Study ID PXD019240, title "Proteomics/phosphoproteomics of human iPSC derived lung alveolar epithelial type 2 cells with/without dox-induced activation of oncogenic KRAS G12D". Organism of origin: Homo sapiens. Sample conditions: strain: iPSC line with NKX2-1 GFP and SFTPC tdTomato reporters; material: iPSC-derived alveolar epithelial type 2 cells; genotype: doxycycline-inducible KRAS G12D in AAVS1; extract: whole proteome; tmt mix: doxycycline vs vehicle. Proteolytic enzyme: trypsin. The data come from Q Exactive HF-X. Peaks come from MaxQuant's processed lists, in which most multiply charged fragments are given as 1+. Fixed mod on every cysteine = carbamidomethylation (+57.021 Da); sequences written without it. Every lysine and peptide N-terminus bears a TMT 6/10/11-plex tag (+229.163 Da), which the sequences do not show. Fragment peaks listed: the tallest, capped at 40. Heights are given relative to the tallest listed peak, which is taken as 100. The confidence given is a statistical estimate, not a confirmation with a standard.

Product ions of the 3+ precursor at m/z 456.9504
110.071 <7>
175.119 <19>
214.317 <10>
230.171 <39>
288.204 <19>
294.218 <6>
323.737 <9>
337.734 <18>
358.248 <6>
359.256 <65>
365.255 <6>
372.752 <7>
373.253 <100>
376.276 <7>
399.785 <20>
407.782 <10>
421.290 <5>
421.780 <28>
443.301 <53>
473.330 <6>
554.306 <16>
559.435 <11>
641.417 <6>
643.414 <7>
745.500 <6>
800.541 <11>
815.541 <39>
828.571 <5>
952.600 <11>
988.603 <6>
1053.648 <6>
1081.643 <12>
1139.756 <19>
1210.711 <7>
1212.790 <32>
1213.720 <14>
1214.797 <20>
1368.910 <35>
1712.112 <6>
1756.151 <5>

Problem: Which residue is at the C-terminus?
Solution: Arginine [R].

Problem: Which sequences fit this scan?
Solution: KLDHEIR
Estimated confidence: 99%

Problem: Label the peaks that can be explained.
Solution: immonium H 110.07, y(1) 175.12, tag ion 230.17, y(2) 288.20, b(1)^2 294.22, y(4) 554.31, a(1) 559.44, b(3) 815.54, b(4) 952.60, a(5) 1053.65, b(5) 1081.64

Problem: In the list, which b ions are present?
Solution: b1, b3, b4 and b5.